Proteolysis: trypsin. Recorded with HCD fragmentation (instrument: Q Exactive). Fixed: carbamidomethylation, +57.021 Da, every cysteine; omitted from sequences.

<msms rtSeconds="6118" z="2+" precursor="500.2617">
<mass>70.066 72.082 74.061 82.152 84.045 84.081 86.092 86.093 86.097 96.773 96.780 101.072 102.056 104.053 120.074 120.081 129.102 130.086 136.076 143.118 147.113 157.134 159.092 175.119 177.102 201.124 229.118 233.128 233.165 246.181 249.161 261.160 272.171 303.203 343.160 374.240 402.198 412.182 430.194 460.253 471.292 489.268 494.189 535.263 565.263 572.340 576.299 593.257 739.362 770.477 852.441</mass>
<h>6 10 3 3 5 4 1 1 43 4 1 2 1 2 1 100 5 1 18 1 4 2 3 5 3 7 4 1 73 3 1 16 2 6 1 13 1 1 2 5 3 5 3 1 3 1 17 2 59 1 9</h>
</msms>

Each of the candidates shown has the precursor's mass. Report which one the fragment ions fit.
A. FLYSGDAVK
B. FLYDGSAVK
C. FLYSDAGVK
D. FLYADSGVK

C, that is, FLYSDAGVK.

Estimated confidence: confident
Peak assignments: 72.08 V immonium, 84.08 K-NH3 immonium, 86.10 L/I immonium, 120.08 F immonium, 129.10 y1-H2O+, 130.09 y1-NH3+, 136.08 Y immonium, 147.11 y1+, 233.17 a2+, 246.18 y2+, 261.16 b2+, 303.20 y3+, 343.16 internal-DAGV, 374.24 y4+, 489.27 y5+, 576.30 y6+, 739.36 y7+, 852.44 y8+